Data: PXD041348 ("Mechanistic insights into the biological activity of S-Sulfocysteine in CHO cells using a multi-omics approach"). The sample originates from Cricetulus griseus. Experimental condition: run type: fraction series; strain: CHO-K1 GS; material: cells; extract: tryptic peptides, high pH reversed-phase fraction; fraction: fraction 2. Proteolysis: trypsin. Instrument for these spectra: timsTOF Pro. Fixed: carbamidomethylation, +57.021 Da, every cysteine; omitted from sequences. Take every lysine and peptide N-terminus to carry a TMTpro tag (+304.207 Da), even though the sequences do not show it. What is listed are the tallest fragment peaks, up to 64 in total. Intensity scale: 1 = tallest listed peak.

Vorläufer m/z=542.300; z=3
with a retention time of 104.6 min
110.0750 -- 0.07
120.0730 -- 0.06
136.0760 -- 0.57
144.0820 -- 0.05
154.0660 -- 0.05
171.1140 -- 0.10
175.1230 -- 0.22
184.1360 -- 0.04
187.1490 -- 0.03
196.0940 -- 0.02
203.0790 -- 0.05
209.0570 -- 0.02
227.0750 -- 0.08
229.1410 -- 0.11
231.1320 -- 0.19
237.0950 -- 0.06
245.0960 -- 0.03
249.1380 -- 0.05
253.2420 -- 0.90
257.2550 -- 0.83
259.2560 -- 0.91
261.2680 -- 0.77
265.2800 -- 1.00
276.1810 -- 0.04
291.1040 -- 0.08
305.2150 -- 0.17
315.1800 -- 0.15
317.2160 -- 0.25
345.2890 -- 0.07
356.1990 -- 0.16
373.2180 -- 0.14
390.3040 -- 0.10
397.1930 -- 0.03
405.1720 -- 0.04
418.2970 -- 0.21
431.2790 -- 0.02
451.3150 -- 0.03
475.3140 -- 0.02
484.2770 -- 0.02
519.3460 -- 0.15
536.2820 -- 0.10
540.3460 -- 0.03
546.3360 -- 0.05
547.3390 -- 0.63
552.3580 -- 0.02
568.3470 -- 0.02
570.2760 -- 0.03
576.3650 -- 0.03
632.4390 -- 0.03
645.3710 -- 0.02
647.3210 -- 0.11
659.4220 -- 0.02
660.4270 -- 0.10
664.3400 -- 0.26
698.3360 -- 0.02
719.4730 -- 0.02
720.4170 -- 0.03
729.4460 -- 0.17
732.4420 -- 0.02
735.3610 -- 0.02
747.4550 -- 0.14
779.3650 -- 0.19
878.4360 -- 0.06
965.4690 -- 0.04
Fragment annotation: 373.2180 = y3 +PTR | 536.2820 = y4 +Y | 664.3400 = y5 +Q | 779.3650 = y6 +D | 878.4360 = y7 +V | 965.4690 = y8 +S | 418.2970 = b1 +L | 547.3390 = b2 +E | 660.4270 = b3 +I | 747.4550 = b4 +S | 729.4460 = b4-H2O | 390.3040 = a1 | 519.3460 = a2 | 136.0760 = Imm-Y | 305.2150 = whole tag
Proposed sequence: LEISVDQYPTR
Chance of being right: 99%
Calculated monoisotopic mass: 1623.8793 Da
Bond coverage: 8 of 10
Residues the ladder does not order: P9-R11